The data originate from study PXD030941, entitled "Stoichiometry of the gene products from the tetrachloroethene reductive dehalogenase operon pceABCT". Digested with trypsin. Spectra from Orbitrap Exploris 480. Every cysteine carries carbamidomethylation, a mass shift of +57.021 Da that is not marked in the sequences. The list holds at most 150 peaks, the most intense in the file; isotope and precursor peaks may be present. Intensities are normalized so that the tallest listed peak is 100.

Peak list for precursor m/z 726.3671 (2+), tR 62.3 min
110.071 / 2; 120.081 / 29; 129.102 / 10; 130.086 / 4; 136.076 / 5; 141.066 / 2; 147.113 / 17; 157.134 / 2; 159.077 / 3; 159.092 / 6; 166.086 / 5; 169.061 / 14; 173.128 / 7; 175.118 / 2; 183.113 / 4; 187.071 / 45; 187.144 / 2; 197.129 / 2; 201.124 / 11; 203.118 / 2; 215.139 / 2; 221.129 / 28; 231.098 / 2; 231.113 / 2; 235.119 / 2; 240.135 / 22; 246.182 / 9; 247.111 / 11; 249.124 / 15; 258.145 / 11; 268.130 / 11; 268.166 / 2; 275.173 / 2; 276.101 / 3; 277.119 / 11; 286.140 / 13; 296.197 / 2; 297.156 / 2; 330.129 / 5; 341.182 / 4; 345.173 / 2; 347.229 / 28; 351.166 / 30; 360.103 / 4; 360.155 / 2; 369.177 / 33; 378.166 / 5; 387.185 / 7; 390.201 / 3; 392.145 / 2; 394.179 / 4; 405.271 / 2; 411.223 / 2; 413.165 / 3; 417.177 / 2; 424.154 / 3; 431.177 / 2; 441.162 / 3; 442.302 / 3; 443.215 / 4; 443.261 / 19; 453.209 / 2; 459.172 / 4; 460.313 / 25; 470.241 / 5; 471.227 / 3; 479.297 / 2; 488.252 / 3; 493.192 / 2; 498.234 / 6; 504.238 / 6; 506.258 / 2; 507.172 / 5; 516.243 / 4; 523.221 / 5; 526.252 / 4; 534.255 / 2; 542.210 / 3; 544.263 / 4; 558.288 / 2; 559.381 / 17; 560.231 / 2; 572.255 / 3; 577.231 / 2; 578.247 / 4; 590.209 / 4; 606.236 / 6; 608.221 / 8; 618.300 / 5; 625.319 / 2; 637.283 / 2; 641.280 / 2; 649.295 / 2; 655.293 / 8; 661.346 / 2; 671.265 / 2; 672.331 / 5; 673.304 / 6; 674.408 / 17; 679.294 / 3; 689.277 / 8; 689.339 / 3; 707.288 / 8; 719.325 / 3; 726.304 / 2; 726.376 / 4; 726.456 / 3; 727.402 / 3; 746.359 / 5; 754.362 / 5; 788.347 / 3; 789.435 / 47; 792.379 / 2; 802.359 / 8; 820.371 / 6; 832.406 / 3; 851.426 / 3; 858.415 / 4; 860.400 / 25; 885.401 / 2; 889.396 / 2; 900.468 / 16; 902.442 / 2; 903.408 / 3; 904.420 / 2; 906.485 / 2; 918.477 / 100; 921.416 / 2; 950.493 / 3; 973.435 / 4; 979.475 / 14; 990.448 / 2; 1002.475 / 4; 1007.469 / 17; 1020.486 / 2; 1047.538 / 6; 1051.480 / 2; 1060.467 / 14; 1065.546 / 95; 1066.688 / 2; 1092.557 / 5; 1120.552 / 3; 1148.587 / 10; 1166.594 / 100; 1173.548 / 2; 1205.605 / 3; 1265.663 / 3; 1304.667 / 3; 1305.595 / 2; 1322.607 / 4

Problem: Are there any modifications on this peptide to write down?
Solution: The answer is no.

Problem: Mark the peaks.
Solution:
120.08 imm(F)
129.10 y1-H2O
130.09 y1-NH3
147.11 y1
159.08 a2
169.06 b2-H2O
173.13 int(VT-CO)
183.11 int(VT-H2O)
187.07 b2
187.14 int(LT-CO)
197.13 int(LT-H2O)
201.12 int(VT)
215.14 int(LT)
221.13 int(TF-CO)
231.11 int(TF-H2O)
246.18 y2
249.12 int(TF)
258.15 a3
268.13 b3-H2O
277.12 int(FE)
286.14 b3
330.13 int(DDV)
347.23 y3
360.10 int(EDD)
360.16 int(TFE-H2O)
369.18 b4-H2O
378.17 int(TFE)
387.19 b4
392.15 int(FED)
442.30 y4-H2O
443.22 int(DDVL)
459.17 int(EDDV)
460.31 y4
493.19 int(TFED)
506.26 a5
507.17 int(FEDD)
516.24 b5-H2O
534.26 b5
559.38 y5
674.41 y6
789.44 y7
900.47 y8-H2O
918.48 y8
1047.54 y9-H2O
1065.55 y9
1148.59 y10-H2O
1166.59 y10
1265.66 y11
1304.67 y12-H2O

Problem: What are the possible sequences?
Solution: EGVTFEDDVLTVK (0.99)